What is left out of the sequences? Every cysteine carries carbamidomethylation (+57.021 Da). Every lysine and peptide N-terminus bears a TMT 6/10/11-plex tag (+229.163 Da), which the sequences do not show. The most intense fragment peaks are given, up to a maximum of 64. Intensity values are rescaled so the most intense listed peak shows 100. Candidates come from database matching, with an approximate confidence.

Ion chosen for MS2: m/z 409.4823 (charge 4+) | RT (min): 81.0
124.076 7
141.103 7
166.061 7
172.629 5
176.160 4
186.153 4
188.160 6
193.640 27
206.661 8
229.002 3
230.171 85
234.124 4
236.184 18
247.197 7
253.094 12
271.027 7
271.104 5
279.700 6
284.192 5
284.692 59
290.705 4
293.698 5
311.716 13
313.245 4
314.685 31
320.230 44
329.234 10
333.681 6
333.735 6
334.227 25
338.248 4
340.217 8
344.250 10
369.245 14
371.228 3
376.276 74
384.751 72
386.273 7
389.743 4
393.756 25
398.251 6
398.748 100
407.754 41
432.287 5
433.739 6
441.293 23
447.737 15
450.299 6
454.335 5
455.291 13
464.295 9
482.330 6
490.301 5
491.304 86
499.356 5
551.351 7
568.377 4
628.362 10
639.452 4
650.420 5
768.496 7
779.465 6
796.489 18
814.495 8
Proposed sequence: RLS[Phospho]VEIHDK
Probability correct: 99%
Competing matches: nothing close
Formula: C63[13C]8H122N17[15N]2O22P; Intensity explained: 56%; Bonds covered: 7 of 8; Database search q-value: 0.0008; Protein: Potassium channel subfamily K member 10 (Kcnk10, Q8BUW1); Residues: 354-362; Taxon: Mus musculus; Precursor neutral mass: 1633.900 Da; Residues whose order the peaks leave open: V4-E5
Labelled peaks: y1 at 376.276 | y2 at 491.304 | y3 at 628.362 | y3++ at 314.685 | y4++ at 371.228 | b1 at 386.273 | b1++ at 193.640 | b2 at 499.356 | b3++ at 333.681 | b5++ at 447.737 | b2-NH3 at 482.330 | b3-H3PO4 at 568.377 | b3-H3PO4++ at 284.692 | b4-H3PO4++ at 334.227 | b5-H3PO4 at 796.489 | b5-H3PO4++ at 398.748 | b6-H3PO4++ at 455.291 | HD internal at 253.094 | whole tag at 230.171

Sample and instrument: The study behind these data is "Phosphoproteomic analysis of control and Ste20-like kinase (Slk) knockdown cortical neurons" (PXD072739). The sample derives from Mus musculus. Recorded for this sample: material: cultured cortical neurons; time: 14-15 days in vitro; medium: Basal Medium Eagle with B-27, FBS, glucose, L-glutamine; extract: phosphopeptide enrichment; mixed conditions: control vector (channels 126-128C) and Slk knockdown shRNA (channels 129N-131). enzyme=trypsin. Run on Q Exactive, fragmented with HCD.